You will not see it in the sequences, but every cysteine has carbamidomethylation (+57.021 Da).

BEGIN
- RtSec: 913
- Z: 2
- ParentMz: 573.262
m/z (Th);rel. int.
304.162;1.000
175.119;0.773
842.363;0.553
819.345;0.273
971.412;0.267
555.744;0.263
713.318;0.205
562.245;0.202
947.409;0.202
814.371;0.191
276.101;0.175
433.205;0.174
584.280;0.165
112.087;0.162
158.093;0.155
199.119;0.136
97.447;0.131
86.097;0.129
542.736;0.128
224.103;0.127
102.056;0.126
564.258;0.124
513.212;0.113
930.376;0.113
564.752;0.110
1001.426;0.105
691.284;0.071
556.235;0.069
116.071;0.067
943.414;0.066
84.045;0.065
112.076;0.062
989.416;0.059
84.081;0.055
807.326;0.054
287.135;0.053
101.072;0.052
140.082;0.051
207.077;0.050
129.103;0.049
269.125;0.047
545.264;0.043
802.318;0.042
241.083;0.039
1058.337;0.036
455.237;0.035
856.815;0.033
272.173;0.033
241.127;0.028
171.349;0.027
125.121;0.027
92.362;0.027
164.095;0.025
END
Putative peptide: [Acetyl]-RQQEEEER (probable)
Modifications: acetylation on the N-terminus
Monoisotopic mass: 1144.5109 Da
Bond coverage: 7 of 7
Stretches of unproven order: none
Peaks accounted for:
84.045 immonium E-H2O
101.072 immonium Q
102.056 immonium E
112.087 immonium R-NH3
158.093 y1-NH3
175.119 y1
199.119 b1
287.135 y2-NH3
304.162 y2
433.205 y3
455.237 b3
562.245 y4
564.258 precursor-H2O 2+
564.752 precursor-NH3 2+
584.280 b4
691.284 y5
713.318 b5
802.318 y6-NH3
814.371 a6
819.345 y6
842.363 b6
930.376 y7-NH3
943.414 a7
947.409 y7
971.412 b7

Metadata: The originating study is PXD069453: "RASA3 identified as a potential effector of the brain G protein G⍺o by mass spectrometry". The origin of the sample is Mus musculus. Proteins were digested with trypsin. Spectra were recorded on Q Exactive Plus using HCD fragmentation.